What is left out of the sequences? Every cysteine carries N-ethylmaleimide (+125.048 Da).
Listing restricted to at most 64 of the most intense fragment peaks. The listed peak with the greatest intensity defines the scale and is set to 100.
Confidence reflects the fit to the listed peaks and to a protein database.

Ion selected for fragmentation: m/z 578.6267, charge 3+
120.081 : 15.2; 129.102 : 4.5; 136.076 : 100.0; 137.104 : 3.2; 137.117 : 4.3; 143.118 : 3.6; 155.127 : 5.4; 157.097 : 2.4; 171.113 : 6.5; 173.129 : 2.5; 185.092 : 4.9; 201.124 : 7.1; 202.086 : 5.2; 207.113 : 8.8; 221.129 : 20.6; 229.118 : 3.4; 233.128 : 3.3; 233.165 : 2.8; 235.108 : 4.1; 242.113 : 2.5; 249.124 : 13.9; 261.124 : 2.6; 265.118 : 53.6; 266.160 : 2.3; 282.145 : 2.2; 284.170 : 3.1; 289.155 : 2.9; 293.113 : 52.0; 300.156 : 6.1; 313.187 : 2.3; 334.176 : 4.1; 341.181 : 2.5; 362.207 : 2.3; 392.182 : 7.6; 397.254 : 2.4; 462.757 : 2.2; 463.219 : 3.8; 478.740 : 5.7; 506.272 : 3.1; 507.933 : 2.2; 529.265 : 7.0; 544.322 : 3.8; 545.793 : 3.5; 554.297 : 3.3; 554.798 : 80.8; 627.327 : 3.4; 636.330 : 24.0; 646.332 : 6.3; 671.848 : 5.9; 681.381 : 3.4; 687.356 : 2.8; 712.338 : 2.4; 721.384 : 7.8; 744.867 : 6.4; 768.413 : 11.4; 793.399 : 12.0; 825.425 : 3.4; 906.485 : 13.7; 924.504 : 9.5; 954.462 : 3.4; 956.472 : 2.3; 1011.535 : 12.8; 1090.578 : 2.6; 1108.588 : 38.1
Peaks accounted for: {"y1": 155.13, "y2": 284.17, "y3": 397.25, "y4": 544.32, "y5": 681.38, "y6": 768.41, "y8": 924.50, "y8 2+": 462.76, "y9": 1011.54, "y9 2+": 506.27, "y10": 1108.59, "y10 2+": 554.80, "y11 2+": 636.33, "y12 2+": 671.85, "y13 2+": 721.38, "b2": 293.11, "b3": 392.18, "b4": 463.22, "y1-H2O": 137.12, "y2-H2O": 266.16, "y8-H2O": 906.49, "y10-H2O": 1090.58, "y10-H2O 2+": 545.79, "y11-H2O 2+": 627.33, "a2": 265.12, "int. GV-CO": 129.10, "int. VA-CO": 143.12, "int. GV": 157.10, "int. VA": 171.11, "int. PS": 185.09, "int. EV-CO": 201.12, "int. AY-CO": 207.11, "int. EV": 229.12, "int. YP-CO": 233.13, "int. AY": 235.11, "int. PSG": 242.11, "int. YP": 261.12, "int. EVA-H2O": 282.15, "int. EVA": 300.16, "int. VAY": 334.18, "int. PSGV": 341.18, "immonium F": 120.08, "immonium Y": 136.08}
Proposed peptide: YEVAYPSGVSHFLEK[Label:13C(6)15N(2)]
Certainty: 0.99
Theoretical neutral mass: 1732.8552 Da
Precursor error: +1.8 ppm
Cleavages seen: 12 of 14
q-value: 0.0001
Protein: Mitochondrial-processing peptidase subunit alpha (Mppa, Q7K3W2)
Position in protein: 127-141

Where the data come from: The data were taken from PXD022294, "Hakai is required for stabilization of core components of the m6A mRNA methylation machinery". Origin (species): Drosophila melanogaster. Recorded for this sample: strain: S2R+; material: cells; silac mix: Hakai knockdown (heavy) vs lacZ control knockdown (light), forward. Protease: trypsin. Instrument and fragmentation method: Q Exactive Plus, HCD.